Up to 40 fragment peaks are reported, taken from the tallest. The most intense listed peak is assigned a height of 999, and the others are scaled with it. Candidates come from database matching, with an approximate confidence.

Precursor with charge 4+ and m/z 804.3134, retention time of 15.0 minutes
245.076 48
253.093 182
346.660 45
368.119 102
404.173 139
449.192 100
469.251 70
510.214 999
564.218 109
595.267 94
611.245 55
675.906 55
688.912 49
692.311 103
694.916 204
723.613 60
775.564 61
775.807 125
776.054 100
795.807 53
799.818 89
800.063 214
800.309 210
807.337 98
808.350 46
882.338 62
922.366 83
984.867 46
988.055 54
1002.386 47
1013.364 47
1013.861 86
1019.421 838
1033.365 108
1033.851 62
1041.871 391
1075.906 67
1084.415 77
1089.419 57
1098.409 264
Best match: DHDKDGKGDAC[Carbamidomethyl]DHDDDNDGIPDDKDNC[Carbamidomethyl]R
Probability: 0.90
Mods: carbamidomethylation on C11 and carbamidomethylation on C27
Calculated mass: 3213.2232 Da
Precursor error: +0.4 ppm
Source protein: Thrombospondin-1 (THBS1, P07996)
Protein positions: 884-911
Neutral mass: 3213.224 Da
Stretches of unproven order: D1-H2, K4-D5, G6-H13, D14-D18, N26-R28
Identified fragments: 253.093 is b2, 346.660 is y5++, 368.119 is b3, 404.173 is y6++, 449.192 is y3, 510.214 is y8++, 564.218 is y4, 595.267 is y10++, 611.245 is b5, 675.906 is b18+++, 692.311 is y5, 694.916 is b19+++, 800.063 is precursor-NH3++++, 800.309 is precursor-NH3++++ 13C, 807.337 is y6, 882.338 is y15++, 922.366 is y7, 988.055 is y26+++, 1002.386 is y8-NH3, 1013.364 is b18++, 1013.861 is b18++ 13C, 1019.421 is y8, 1033.365 is b19-NH3++, 1041.871 is b19++, 1098.409 is b20++

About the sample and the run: The biological source of the sample is Homo sapiens. Sample conditions: material: peripheral blood mononuclear cell nuclear extract; treatment: none (nuclear proteome); extract: nuclear extract, FASP digest; method: label-free, SAX fractionation; fraction: SAX pH 3. The peptide ions were fragmented by HCD.